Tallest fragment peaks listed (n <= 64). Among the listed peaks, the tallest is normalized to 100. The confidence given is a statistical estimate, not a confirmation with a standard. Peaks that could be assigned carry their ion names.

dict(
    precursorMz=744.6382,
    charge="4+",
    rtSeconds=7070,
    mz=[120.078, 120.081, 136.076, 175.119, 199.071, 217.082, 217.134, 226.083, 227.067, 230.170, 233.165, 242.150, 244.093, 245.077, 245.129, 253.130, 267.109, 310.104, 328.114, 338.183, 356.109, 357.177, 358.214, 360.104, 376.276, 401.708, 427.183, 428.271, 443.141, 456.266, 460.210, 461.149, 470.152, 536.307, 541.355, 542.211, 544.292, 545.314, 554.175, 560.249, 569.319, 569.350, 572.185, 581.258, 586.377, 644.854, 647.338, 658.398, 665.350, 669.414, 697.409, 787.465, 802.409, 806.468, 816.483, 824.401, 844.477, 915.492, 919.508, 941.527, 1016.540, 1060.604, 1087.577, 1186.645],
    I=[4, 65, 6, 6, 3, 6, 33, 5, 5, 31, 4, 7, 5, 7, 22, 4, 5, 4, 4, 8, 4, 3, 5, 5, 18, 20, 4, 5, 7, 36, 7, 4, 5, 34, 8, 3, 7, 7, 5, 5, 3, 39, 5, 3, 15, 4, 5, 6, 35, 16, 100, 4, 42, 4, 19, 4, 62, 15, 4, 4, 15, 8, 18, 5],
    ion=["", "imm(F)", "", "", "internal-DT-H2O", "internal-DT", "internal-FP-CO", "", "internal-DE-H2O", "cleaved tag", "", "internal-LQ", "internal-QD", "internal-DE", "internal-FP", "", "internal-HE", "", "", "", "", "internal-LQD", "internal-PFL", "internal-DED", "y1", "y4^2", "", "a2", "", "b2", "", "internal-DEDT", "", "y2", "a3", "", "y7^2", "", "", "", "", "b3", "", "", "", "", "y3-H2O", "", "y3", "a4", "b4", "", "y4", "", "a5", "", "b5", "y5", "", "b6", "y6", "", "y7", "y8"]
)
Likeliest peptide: [TMT6plex]-PELQFPFLQDEDTVATLHEC[Carbamidomethyl]K[TMT6plex]
Assignment confidence: 99%
Not ruled out: none
Modifications: a TMT 6/10/11-plex tag on the N-terminus, carbamidomethylation on C20 and a TMT 6/10/11-plex tag on K21 | Molecular formula: C128[13C]8H209N29[15N]2O41S | Explained intensity: 83% | Protein: 2',3'-cyclic-nucleotide 3'-phosphodiesterase (Cnp, P16330) | Residues: 30-50 | Taxon: Mus musculus | Precursor neutral mass: 2974.524 Da

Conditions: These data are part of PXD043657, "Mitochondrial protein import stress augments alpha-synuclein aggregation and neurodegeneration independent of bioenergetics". The origin of the sample is Mus musculus. Experimental condition: material: spinal cord, Triton X-100 insoluble fraction; extract: 0.5% Triton X-100 insoluble fraction. Peptides were generated by digestion with trypsin. Source instrument: Orbitrap Fusion Lumos.